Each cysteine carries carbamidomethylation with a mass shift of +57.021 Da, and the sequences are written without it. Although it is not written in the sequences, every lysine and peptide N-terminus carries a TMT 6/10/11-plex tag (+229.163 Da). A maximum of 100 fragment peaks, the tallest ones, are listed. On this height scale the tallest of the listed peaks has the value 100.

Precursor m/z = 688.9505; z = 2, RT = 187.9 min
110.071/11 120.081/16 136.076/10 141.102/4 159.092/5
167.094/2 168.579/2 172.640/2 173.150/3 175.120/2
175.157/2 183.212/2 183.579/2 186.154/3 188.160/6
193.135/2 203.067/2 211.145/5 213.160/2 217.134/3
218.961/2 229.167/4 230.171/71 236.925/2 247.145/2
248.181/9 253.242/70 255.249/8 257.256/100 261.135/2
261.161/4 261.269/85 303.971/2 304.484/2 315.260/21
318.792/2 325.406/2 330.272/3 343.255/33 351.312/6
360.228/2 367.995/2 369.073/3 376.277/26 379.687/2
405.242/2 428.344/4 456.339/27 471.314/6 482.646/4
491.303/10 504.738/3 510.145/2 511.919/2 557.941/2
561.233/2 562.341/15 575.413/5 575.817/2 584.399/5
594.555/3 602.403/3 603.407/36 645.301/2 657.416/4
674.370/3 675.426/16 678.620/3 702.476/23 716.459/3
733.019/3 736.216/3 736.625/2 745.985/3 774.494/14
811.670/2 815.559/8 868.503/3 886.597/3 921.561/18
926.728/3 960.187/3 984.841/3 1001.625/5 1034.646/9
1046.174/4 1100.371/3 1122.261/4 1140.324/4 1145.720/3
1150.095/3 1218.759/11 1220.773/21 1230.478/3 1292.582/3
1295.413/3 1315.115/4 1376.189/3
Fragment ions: 230.17 is tag ion | 603.41 is b3 | 343.26 is b1 | 456.34 is b2 | 376.28 is y1 | 702.48 is b4 | 315.26 is a1 | 921.56 is y6 | 120.08 is immonium F | 675.43 is y4 | 562.34 is y3 | 774.49 is y5 | 491.30 is y2 | 1034.65 is y7 | 815.56 is b5 | 575.41 is a3 | 1001.63 is b7 | 428.34 is a2 | 657.42 is y4-18 | 886.60 is b6 | 360.23 is int(LFV)
Leading candidate: LLFVLADK
P(correct): 99%
Molecular formula: C61[13C]8H115N11[15N]2O15; Calculated mass: 1375.8845 Da; Precursor mass error: +1.4 ppm; Explained intensity: 41%; Precursor neutral mass: 1375.886 Da

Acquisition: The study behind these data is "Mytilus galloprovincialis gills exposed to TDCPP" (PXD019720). Organism(s): Mytilus galloprovincialis. Digestion: trypsin. Instrument: LTQ Orbitrap Elite.